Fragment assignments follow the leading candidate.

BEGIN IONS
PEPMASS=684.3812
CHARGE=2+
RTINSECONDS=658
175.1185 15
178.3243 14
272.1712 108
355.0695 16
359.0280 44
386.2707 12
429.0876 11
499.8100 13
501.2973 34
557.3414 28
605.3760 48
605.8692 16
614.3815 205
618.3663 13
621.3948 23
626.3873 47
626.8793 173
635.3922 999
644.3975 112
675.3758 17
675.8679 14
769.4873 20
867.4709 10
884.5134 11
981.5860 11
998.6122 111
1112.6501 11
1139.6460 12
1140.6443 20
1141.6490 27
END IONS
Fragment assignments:
* 175.12 = y(1)
* 272.17 = y(2)
* 867.47 = y(5)
* 386.27 = b(1)
* 501.30 = b(2)
* 769.49 = y(5)-H3PO4
* 884.51 = y(6)-H3PO4
* 998.61 = b(5)-H3PO4
* 499.81 = b(5)-H3PO4++
* 635.39 = prec-H3PO4++
* 675.38 = prec-H2O++
* 675.87 = prec-NH3++
Ranking:
  [TMT6plex]-RDK[TMT6plex]AS[Phospho]PR [0.99]
Chemical formula: C49[13C]8H101N16[15N]2O18P; Species: Mus musculus; Measured neutral mass: 1366.748 Da; Order not fixed by the main ion series: K3-S5

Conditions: The sample was obtained from Mus musculus. Sample conditions: strain: C57BL/6J; material: quadriceps muscle; extract: TiO2 phosphopeptide enrichment (acetyl-lysine flow-through); sex: female; mixed groups: young, aged, aged + Corylin, pooled reference. Proteins were digested with trypsin. Mass spectrometer used: Orbitrap Fusion Lumos.